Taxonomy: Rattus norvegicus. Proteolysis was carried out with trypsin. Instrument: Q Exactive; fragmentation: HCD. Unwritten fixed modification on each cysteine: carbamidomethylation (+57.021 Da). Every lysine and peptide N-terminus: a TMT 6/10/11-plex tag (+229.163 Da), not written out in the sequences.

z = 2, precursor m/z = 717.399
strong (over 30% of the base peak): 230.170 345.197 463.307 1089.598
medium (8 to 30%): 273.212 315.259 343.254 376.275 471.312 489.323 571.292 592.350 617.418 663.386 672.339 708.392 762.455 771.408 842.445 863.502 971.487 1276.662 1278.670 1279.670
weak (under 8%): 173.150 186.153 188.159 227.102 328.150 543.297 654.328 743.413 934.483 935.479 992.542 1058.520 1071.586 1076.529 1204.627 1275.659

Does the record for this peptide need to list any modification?
Modifications to report: none.

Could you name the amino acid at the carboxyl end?
Lysine (K)

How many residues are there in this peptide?
A total of 9 residues.

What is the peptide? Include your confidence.
DPETVAESK (prob. 0.99)

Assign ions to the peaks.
{"227.102": "int(PE)", "230.170": "intact tag", "328.150": "int(PET)", "345.197": "b1", "376.275": "y1", "463.307": "y2", "543.297": "a3", "571.292": "b3", "592.350": "y3", "654.328": "b4-H2O", "663.386": "y4", "672.339": "b4", "708.392": "precursor-H2O++", "743.413": "a5", "762.455": "y5", "771.408": "b5", "842.445": "b6", "863.502": "y6", "971.487": "b7", "992.542": "y7", "1058.520": "b8", "1071.586": "y8-H2O", "1089.598": "y8"}

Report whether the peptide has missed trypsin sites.
It has none.

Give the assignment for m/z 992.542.
The m/z 992.542 peak is y7, meaning the last 7 residues (ETVAESK), charge 1+.

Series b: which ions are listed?
b1, b3, b4, b5, b6, b7 and b8.